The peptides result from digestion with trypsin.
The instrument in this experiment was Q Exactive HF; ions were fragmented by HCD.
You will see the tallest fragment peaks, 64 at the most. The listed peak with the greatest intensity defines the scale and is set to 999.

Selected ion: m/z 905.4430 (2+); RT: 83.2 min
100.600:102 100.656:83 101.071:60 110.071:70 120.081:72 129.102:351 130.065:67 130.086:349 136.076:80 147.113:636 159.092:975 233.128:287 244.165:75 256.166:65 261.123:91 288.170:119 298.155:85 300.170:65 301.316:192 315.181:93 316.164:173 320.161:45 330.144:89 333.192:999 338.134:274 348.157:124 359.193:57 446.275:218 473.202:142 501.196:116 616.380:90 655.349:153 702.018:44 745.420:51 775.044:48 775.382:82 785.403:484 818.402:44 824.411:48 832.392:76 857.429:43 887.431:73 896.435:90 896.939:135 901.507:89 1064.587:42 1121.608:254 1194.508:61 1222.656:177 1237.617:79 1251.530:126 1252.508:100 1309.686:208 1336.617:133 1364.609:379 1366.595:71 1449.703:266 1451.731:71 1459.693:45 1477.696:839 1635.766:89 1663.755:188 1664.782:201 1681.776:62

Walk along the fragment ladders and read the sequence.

The precursor is at m/z 905.4430, its charge is 2+, and its neutral mass is 1808.871 Da.

Here is the y series, read from the C-terminus and starting from water plus a proton (19.018):
y1 147.113: +128.095 = K
y2 333.192: +186.079 = W
y3 446.275: +113.083 = L/I
y5 616.380: +170.105 = a gap that fits A + V, or G + L/I (order open)
y6 745.420: +129.040 = E
y8 1064.587: +319.167 = a gap that fits R + Y (order open)
y9 1121.608: +57.021 = G
y10 1222.656: +101.048 = T
y11 1309.686: +87.030 = S
Last y ion to whole peptide (MH+): 500.19 = an unassigned stretch

b series read N-terminus first; origin at a proton (1.007):
b(n) 338.134: +337.127 = an unassigned stretch
b(n) 501.196: +163.062 = Y
b(n) 1194.508: +693.312 = an unassigned stretch
b(n) 1251.530: +57.022 = G
b(n) 1364.609: +113.079 = L/I
b(n) 1477.696: +113.087 = L/I
b(n) 1663.755: +186.059 = W
Difference between MH+ less water and the last b ion: 128.11 = K

From these steps alone: <337.127>YSTG<319.167>EGLLWK. Each L may be isoleucine.

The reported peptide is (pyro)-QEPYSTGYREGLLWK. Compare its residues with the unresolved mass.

337.127 = (pyro)-QEP (calculated 337.127)
319.167 = YR (calculated 319.164)
Peptide mass: 1808.873 Da (calculated).

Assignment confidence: near certain
Ion assignments: {"147.113": "y1", "333.192": "y2", "446.275": "y3", "616.380": "y5", "745.420": "y6", "1064.587": "y8", "1121.608": "y9", "1222.656": "y10", "1309.686": "y11", "655.349": "y11++", "785.403": "y13++", "338.134": "b3", "501.196": "b4", "1194.508": "b10", "1251.530": "b11", "1364.609": "b12", "1477.696": "b13", "1663.755": "b14", "832.392": "b14++", "129.102": "y1-H2O", "130.086": "y1-NH3", "315.181": "y2-H2O", "316.164": "y2-NH3", "1459.693": "b13-H2O", "473.202": "a4", "1336.617": "a12", "1449.703": "a13", "896.435": "parent-H2O++", "896.939": "parent-NH3++", "233.128": "int PY-CO", "261.123": "int PY", "300.170": "int LW", "330.144": "int PYS-H2O", "348.157": "int PYS", "101.071": "Q immonium", "136.076": "Y immonium", "159.092": "W immonium"}